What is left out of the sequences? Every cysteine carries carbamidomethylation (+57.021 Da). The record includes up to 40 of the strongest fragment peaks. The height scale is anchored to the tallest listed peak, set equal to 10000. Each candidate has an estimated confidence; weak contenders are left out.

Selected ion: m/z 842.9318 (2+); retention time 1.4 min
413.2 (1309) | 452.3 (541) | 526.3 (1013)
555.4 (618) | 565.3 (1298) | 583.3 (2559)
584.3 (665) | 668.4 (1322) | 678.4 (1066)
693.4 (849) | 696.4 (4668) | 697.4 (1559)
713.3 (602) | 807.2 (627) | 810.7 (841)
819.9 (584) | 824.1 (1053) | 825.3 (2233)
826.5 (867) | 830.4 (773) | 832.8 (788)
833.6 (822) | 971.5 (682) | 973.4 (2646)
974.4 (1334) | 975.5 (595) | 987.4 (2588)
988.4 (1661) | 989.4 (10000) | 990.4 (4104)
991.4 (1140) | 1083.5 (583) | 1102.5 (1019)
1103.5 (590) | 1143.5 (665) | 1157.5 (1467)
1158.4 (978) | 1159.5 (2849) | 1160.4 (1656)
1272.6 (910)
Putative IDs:
1. IGLELGLP(ox)YDM(ox)LYR (uncertain, 40%)
Peak identities: 413.2: b4, 526.3: b5, 555.4: a6, 565.3: b6-H2O, 583.3: b6, 584.3: b6 isotope, 678.4: b7-H2O, 696.4: b7, 697.4: b7 isotope, 713.3: y5, 971.5: y7-H2O, 989.4: y7, 990.4: y7 isotope, 1102.5: y8, 1103.5: y8 isotope, 1159.5: y9, 1160.4: y9 isotope, 1272.6: y10

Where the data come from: Protease used: trypsin. Note that the instrument was LTQ Orbitrap Velos. Fragment m/z values are accurate only to about 0.5.